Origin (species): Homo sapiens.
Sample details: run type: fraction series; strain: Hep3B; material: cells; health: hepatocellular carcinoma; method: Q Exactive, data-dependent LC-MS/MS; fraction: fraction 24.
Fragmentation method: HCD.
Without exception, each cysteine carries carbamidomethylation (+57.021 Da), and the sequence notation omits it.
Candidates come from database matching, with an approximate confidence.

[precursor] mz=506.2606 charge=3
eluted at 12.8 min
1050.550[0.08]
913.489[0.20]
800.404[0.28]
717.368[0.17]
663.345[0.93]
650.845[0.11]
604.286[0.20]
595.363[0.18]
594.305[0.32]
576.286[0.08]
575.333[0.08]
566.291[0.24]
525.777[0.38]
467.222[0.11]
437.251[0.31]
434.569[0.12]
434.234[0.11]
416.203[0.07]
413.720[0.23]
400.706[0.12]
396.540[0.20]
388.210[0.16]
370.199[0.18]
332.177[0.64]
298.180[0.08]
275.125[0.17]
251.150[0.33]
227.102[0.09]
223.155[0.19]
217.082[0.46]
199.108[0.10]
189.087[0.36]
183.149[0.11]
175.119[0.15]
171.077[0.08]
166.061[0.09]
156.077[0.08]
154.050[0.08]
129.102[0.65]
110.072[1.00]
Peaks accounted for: 110.072 = immonium H, 663.345 = y5, 332.177 = y5++, 217.082 = b2, 525.777 = y8++, 189.087 = a2, 251.150 = IH internal, 594.305 = y9++, 437.251 = y3, 800.404 = y6, 566.291 = y4, 604.286 = b5, 396.540 = y9+++, 913.489 = y7, 223.155 = IH-CO internal, 717.368 = b6, 275.125 = HH internal, 388.210 = IHH internal, 175.119 = y1, 400.706 = y6++, 434.569 = y10+++ M+1, 650.845 = y10++, 467.222 = b4, 434.234 = y10+++, 199.108 = PE-CO internal, 227.102 = PE internal, 1050.550 = y8, 576.286 = a5
Best match: SEIHHLHPEYVR
Match confidence: high
Elemental formula: C68H101N21O19; Calculated monoisotopic mass: 1515.7583 Da; Intensity explained: 80%; Order taken from the database: S1-E2, Y10-V11